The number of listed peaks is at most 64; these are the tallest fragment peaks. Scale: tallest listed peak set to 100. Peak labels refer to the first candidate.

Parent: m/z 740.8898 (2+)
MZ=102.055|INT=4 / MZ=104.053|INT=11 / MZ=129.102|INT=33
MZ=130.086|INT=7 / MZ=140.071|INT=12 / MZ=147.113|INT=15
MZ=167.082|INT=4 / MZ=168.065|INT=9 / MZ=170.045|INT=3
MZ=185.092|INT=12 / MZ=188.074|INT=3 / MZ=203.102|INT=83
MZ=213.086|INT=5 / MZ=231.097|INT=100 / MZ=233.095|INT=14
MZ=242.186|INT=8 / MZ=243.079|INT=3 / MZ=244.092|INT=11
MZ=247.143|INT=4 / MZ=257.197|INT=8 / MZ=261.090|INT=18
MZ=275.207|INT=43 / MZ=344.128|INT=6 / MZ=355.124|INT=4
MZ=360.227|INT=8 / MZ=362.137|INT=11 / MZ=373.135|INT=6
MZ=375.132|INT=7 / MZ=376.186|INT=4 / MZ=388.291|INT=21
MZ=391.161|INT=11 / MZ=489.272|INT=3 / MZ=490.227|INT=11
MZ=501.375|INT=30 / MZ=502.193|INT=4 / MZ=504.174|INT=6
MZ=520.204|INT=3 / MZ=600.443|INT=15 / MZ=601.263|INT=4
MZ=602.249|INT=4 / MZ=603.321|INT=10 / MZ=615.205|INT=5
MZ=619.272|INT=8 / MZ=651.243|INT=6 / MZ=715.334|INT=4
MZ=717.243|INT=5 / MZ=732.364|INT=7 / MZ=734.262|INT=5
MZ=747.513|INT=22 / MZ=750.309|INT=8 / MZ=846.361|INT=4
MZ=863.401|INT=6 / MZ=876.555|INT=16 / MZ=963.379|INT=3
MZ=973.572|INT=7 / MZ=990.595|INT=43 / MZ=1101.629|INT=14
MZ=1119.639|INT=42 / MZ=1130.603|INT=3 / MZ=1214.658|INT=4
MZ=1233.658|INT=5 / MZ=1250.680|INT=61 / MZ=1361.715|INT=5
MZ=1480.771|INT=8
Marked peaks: 231.097 is b2+; 203.102 is a2+; 1250.680 is y10+; 990.595 is y8+; 275.207 is y2+; 1119.639 is y9+; 129.102 is y1-H2O+; 501.375 is y4+; 747.513 is y6+; 388.291 is y3+; 261.090 is int. EM; 876.555 is y7+; 147.113 is y1+; 600.443 is y5+; 1101.629 is y9-H2O+; 233.095 is int. EM-CO; 104.053 is imm M; 362.137 is b3+; 244.092 is int. EN; 391.161 is int. NEF; 490.227 is int. NEFV; 242.186 is int. IK; 257.197 is y2-H2O+; 1480.771 is precursor+; 360.227 is int. FVL; 130.086 is y1-NH3+; 973.572 is y8-NH3+; 375.132 is int. MEN; 373.135 is int. ENE; 504.174 is int. EMEN; 344.128 is b3-H2O+; 1361.715 is y11-H2O+; 213.086 is b2-H2O+; 717.243 is b6-NH3+; 734.262 is b6+; 1233.658 is y10-NH3+; 376.186 is int. EFV; 355.124 is int. ENE-H2O; 102.055 is imm E; 247.143 is int. FV; 243.079 is int. EM-H2O; 520.204 is int. ENEF; 489.272 is int. EFVL; 963.379 is b8-NH3+
Candidate: TEMENEFVLIKK
Est. probability: 99%
Calculated monoisotopic mass: 1479.7643 Da
Error: +0.5 ppm
Intensity explained: 86%
Cleavages seen: 10 of 11
Stretches of unproven order: T1-E2

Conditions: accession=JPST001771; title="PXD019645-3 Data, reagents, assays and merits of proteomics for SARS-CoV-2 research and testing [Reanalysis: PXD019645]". Sample conditions: material: cells. Proteins were subjected to digestion with trypsin. Instrument = Orbitrap Fusion Lumos.